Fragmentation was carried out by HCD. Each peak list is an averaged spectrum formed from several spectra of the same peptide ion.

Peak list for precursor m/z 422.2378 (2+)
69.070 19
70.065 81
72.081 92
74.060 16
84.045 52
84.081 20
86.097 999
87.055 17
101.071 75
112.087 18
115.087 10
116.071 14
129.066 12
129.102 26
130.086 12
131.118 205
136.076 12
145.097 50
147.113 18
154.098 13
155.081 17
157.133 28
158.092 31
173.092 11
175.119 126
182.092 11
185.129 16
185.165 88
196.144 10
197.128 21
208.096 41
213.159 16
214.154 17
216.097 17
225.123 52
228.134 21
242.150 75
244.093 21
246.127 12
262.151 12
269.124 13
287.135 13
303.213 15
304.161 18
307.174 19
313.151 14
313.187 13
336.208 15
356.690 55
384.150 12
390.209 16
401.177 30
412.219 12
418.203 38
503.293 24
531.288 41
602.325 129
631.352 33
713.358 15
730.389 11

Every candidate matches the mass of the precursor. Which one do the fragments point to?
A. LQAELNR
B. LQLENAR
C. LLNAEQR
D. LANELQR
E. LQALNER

Candidate E: LQALNER. The matched b and y ions number 6 for A, 4 for B, 2 for C, 3 for D and 8 for E.

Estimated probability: 99%
Labelled peaks:
y1: 175.119
y2: 304.161
y3: 418.203
y4: 531.288
y5: 602.325
y6: 730.389
b2: 242.150
b3: 313.187
y1-NH3: 158.092
y2-NH3: 287.135
y3-NH3: 401.177
y6-NH3: 713.358
y6-H2O^2: 356.690
b2-NH3: 225.123
a2: 214.154
internal AL-CO: 157.133
internal AL: 185.129
internal NE-CO: 216.097
internal LN: 228.134
internal NE: 244.093
imm E-H2O: 84.045
imm L/I: 86.097
imm N: 87.055
imm Q: 101.071
imm R-NH3: 112.087